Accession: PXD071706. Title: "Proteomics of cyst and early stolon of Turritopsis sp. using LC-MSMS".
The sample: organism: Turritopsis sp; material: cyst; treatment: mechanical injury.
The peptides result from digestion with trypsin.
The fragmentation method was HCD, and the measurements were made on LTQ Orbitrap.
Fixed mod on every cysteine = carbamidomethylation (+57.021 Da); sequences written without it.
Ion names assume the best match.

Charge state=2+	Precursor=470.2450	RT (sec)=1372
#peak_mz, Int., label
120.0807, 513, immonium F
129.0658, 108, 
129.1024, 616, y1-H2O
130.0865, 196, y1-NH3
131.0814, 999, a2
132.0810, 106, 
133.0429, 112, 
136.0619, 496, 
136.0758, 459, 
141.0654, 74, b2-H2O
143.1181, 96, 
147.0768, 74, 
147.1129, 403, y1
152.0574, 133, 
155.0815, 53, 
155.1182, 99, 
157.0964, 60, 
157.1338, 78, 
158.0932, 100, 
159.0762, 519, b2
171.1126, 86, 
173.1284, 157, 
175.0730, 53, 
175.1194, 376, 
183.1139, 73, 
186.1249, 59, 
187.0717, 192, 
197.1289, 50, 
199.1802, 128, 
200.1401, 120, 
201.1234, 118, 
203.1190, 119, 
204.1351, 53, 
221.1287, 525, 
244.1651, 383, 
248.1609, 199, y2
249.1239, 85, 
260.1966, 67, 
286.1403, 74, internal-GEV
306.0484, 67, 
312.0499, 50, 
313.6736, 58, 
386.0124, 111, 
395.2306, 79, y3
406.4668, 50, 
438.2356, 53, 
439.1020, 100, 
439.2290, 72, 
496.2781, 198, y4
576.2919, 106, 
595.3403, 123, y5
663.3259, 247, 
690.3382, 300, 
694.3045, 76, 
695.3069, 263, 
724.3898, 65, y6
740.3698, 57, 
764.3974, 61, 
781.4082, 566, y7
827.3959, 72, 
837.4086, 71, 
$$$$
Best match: SAGEVTFTK (confidence 0.99)
Elemental formula: C41H66N10O15 | Theoretical neutral mass: 938.4709 Da | Explained intensity: 42% | Backbone bonds with an ion: 7 of 8 | Precursor neutral mass: 938.475 Da